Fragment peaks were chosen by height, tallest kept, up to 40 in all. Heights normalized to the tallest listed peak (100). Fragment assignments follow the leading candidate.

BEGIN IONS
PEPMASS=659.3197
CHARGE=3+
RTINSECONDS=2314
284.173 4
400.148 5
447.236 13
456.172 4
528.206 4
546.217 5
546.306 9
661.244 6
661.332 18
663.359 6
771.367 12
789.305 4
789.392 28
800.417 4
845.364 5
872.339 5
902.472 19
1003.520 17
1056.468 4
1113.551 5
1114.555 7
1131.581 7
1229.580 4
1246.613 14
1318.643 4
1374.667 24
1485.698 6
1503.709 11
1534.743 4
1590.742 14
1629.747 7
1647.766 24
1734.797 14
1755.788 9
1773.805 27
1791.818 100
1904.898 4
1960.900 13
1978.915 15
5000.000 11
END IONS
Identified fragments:
| m/z | ion |
|---|---|
| 284.173 | y2 +HK |
| 447.236 | y3 +Y |
| 546.306 | y4 +V |
| 661.332 | y5 +D |
| 789.392 | y6 +Q |
| 902.472 | y7 +L |
| 1003.520 | y8 +T |
| 1131.581 | y9 +Q |
| 1246.613 | y10 +D |
| 1374.667 | y12 +GA |
| 1503.709 | y13 +E |
| 1590.742 | y14 +S |
| 1647.766 | y15 +G |
| 1734.797 | y16 +S |
| 1791.818 | y17 +G |
| 1904.898 | y18 +I |
| 845.364 | b10 |
| 1114.555 | y9-NH3 |
| 1229.580 | y10-NH3 |
| 1485.698 | y13-H2O |
| 1629.747 | y15-H2O |
| 1773.805 | y17-H2O |
| 1056.468 | b12-H2O |
Candidate peptides: {"AIGSGSEGADQTLQDVYHK": "near certain, 99%"}
Formula: C83H130N24O32
Theoretical neutral mass: 1974.9283 Da
Bonds covered: 16 of 18

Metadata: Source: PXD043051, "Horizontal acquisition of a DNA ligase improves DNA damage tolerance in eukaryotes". Organism: Adineta vaga. Conditions of this sample: material: whole animal soluble protein extract. Proteolytic enzyme: trypsin. The instrument was timsTOF Pro.